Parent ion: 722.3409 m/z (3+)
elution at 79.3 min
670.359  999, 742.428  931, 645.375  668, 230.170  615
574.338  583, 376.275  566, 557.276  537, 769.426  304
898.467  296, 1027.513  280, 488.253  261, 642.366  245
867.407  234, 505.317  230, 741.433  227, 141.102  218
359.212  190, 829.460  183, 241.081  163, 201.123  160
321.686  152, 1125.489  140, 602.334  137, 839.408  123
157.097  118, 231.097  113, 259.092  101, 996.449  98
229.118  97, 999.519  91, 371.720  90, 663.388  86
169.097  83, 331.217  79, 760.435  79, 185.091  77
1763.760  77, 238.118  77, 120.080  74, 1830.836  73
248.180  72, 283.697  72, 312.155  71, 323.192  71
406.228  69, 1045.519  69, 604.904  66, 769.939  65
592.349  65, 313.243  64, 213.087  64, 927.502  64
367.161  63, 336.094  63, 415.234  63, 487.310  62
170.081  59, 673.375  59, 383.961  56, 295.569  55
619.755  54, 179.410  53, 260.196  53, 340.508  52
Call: (tmt)-EES(ph)LVEELSPAS(ph)EK(tmt), 75%; or (tmt)-EES(ph)LVEELS(ph)PASEK(tmt), 20%
These differ only in where the modification sits.
Protein match: Bcl-2-like protein 13 (BCL2L13, Q9BXK5)
Residues: 418-431
Neutral mass: 2164.001 Da
Fragment ions, assuming the first: 670.359 b4-H3PO4, 742.428 y5-H3PO4, 645.375 y4-H3PO4, 230.170 cleaved tag, 574.338 y3-H3PO4, 376.275 y1, 557.276 b3-H3PO4, 769.426 b5-H3PO4, 898.467 b6-H3PO4, 1027.513 b7-H3PO4, 488.253 b2, 867.407 b5, 505.317 y2, 141.102 PA-CO internal, 359.212 b1, 829.460 y6-H3PO4, 241.081 EE-H2O internal, 201.123 LS internal, 1125.489 b7, 839.408 a5, 157.097 SP-CO internal, 231.097 EE-CO internal, 259.092 EE internal, 996.449 b6, 229.118 VE internal, 371.720 y5-H3PO4++, 169.097 PA internal, 331.217 a1, 185.091 SP internal, 323.192 y4-H3PO4++, 336.094 PAS(ph) internal, 415.234 y6-H3PO4++, 487.310 y2-H2O

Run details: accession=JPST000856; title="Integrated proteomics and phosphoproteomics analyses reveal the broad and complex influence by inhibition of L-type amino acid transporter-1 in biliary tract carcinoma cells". The biological material was derived from Homo sapiens. Four biliary tract cancer cell lines were treated with the LAT1-specific inhibitor JPH203 to examine changes in protein expression and phosphorylation signalling. Treated and control samples of each cell line were labelled with tandem mass tags and analysed as whole proteome and as IMAC-enriched phosphoproteome, each labelled set split into several fractions. Sample details: strain: KKU-100; material: biliary tract cancer cells; extract: IMAC phosphopeptide enrichment. Protease: trypsin. The instrument in this experiment was Q Exactive.